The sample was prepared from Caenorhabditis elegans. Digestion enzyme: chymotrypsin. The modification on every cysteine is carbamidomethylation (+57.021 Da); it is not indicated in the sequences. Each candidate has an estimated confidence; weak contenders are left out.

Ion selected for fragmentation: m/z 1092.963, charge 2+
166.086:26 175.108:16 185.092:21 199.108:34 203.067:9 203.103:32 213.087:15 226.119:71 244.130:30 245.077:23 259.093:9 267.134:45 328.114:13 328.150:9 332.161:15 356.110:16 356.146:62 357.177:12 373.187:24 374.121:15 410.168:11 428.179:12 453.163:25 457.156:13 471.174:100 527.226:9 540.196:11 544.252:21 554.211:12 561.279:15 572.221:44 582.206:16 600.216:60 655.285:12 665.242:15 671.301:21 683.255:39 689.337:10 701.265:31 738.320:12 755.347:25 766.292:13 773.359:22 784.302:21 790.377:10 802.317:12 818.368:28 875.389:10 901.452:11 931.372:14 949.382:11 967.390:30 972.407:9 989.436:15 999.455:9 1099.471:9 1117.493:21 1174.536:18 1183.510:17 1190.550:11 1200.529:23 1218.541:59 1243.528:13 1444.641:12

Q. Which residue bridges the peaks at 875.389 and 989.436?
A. The step is 114.047; asparagine (N) has residue mass 114.043 and matches it.

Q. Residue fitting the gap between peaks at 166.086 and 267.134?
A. It works out to 101.048, which fits threonine (T) (residue mass 101.048).

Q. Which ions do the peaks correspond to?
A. 166.086 -> y1 +F, 267.134 -> y2 +T, 967.390 -> y8, 203.067 -> b2 +SD, 671.301 -> b6, 818.368 -> b7 +F, 875.389 -> b8 +G, 989.436 -> b9 +N, 1117.493 -> b10 +Q, 1218.541 -> b11 +T, 1444.641 -> b13 +PE, 949.382 -> y8-H2O, 428.179 -> b4-H2O, 972.407 -> b9-NH3, 1200.529 -> b11-H2O, 790.377 -> a7, 1190.550 -> a11, 328.150 -> int TPE, 356.110 -> int EED-H2O, 356.146 -> int PEE, 373.187 -> int PQF, 374.121 -> int EED, 471.174 -> int PEED, 544.252 -> int PQFGN, 600.216 -> int PEEDE, 701.265 -> int PEEDET

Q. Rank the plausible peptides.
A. SDDKPQFGNQTPEEDETTF
How sure: 0.99

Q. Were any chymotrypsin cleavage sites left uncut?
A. 1 missed: after F7.

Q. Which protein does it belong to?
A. Reticulon-like protein (ret-1, G5EDI2), residues 2965 to 2983.

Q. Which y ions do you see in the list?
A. y1, y2 and y8.